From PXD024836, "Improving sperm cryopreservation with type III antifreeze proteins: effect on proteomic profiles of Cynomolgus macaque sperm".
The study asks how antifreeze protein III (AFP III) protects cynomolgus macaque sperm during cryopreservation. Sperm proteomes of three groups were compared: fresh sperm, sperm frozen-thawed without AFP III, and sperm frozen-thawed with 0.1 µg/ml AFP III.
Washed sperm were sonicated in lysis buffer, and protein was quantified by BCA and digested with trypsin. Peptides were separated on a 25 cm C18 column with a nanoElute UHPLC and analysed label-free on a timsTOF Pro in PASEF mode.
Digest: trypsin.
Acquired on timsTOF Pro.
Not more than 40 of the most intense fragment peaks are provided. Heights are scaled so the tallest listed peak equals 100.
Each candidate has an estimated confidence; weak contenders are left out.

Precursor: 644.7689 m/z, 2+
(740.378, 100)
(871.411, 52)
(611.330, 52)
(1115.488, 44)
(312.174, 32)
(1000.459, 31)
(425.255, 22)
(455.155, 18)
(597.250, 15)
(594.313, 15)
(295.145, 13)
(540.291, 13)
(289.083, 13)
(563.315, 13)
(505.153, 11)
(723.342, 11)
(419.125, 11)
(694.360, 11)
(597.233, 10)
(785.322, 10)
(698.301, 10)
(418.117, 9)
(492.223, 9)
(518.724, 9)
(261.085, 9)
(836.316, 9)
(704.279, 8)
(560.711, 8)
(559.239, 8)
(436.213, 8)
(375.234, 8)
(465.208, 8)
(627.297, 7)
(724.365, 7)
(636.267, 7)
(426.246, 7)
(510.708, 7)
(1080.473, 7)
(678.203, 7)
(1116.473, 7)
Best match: [Acetyl]-MDEMEWIHR (99%)
Modifications: acetylation on the N-terminus
Elemental formula: C55H81N15O17S2
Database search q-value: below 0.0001
Precursor neutral mass: 1287.523 Da
Order not fixed by the main ion series: H8-R9
Interpreted peaks:
312.174 → y2
425.255 → y3
611.330 → y4
740.378 → y5
871.411 → y6
436.213 → y6^2+
1000.459 → y7
1115.488 → y8
289.083 → b2
418.117 → b3
678.203 → b5
295.145 → y2-17
594.313 → y4-17
723.342 → y5-17
492.223 → y7-17^2+
261.085 → a2
636.267 → precursor-17^2+
505.153 → int(DEME)